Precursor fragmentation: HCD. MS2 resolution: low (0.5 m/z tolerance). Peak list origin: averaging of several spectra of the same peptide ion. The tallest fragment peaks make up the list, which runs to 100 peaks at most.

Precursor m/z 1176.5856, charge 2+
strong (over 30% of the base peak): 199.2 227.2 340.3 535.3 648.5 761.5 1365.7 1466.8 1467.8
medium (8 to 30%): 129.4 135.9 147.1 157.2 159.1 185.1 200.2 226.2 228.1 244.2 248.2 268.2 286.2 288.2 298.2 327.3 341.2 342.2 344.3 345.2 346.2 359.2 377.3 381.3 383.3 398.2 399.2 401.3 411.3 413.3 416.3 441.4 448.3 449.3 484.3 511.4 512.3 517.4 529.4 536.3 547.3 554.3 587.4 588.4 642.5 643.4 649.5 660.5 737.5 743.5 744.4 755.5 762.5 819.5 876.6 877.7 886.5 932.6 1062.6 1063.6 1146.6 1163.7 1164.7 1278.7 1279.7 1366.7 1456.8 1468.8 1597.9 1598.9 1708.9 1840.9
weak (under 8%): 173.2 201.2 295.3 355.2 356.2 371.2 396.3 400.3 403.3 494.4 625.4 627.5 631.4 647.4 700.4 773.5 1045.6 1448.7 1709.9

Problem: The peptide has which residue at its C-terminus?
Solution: Lysine (K)

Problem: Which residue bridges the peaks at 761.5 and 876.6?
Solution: The gap equals 115.1 and corresponds to aspartate (D), which has a residue mass of 115.0.

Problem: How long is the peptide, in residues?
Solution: Length: 21 residues.

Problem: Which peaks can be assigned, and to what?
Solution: {"147.1": "y1 +K", "248.2": "y2 +T", "377.3": "y3 +E", "448.3": "y4 +A", "535.3": "y5 +S", "648.5": "y6 +I", "761.5": "y7 +L", "876.6": "y8 +D", "1062.6": "y9 +W", "1163.7": "y10 +T", "1278.7": "y11 +D", "1365.7": "y12 +S", "1466.8": "y13 +T", "1597.9": "y14 +M", "1840.9": "y16 +DQ", "227.2": "b2 +LI", "340.3": "b3 +L", "411.3": "b4 +A", "627.5": "b6 +TD", "755.5": "b7 +Q", "886.5": "b8 +M", "359.2": "y3-H2O", "517.4": "y5-H2O", "631.4": "y6-NH3", "743.5": "y7-H2O", "1045.6": "y9-NH3", "1146.6": "y10-NH3", "1448.7": "y13-H2O", "494.4": "b5-H2O", "737.5": "b7-H2O", "199.2": "a2", "383.3": "a4", "484.3": "a5", "159.1": "imm W", "449.3": "y4 M+1", "536.3": "y5 M+1", "649.5": "y6 M+1", "762.5": "y7 M+1", "877.7": "y8 M+1", "1164.7": "y10 M+1", "1279.7": "y11 M+1", "1366.7": "y12 M+1", "1467.8": "y13 M+1", "1598.9": "y14 M+1"}

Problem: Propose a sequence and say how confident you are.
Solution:
  LILATDQMTSDTWDLISAETK (confidence 99%)

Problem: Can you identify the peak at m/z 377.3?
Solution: m/z 377.3: y3, the last 3 residues (ETK), charge 1+.

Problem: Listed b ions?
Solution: b2, b3, b4, b6, b7 and b8.